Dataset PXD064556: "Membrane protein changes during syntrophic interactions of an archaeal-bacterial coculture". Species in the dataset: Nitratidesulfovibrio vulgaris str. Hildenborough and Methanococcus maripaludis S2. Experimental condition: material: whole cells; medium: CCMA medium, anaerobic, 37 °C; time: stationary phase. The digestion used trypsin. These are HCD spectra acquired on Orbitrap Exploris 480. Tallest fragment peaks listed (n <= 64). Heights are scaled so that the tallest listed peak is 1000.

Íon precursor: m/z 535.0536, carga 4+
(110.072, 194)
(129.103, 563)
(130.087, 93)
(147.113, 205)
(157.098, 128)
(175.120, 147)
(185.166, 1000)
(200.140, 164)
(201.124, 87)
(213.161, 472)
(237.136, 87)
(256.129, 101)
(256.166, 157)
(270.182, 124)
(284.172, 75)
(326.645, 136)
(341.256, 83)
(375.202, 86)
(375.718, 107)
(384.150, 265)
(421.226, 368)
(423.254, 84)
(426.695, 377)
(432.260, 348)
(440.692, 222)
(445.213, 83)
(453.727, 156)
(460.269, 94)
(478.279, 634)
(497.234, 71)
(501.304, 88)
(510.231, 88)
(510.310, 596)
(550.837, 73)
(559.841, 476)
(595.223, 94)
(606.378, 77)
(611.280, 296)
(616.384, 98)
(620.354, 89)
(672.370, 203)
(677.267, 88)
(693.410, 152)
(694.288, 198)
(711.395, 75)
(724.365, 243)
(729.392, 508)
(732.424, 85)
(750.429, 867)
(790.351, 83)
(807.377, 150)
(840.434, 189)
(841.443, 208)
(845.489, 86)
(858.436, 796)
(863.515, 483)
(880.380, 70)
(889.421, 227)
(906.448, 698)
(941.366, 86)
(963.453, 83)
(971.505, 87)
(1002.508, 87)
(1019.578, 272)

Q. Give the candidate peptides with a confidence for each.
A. VIVHGNNGDIVGVLGSKPPHK - near certain, 99%

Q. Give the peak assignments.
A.
185.166 → a2
750.429 → y7
906.448 → b9
478.279 → y4
510.310 → y10^2+
129.103 → y1-18
863.515 → y8
559.841 → y11^2+
213.161 → b2
432.260 → y8^2+
1019.578 → y20^2+
889.421 → b9-17
147.113 → y1
110.072 → Imm-H
256.166 → internal VGV
453.727 → b9^2+
693.410 → y6
157.098 → internal VG
270.182 → internal IVG
375.718 → y7^2+
616.384 → y12^2+
460.269 → y4-18
130.087 → y1-17
620.354 → b6
501.304 → y10-18^2+
237.136 → internal VH
1002.508 → b10-17
732.424 → y7-18
423.254 → y8-18^2+
445.213 → b9-17^2+
606.378 → y5
284.172 → y2
550.837 → y11-18^2+

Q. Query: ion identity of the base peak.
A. m/z 185.166 represents a2, namely the first 2 residues (VI), charge 1+, minus CO.

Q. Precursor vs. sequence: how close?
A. The m/z should be 535.0524 in theory, so the error is +2.3 ppm.

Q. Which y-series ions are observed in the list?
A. y1, y2, y4, y5, y6, y7, y8, y10, y11, y12 and y20.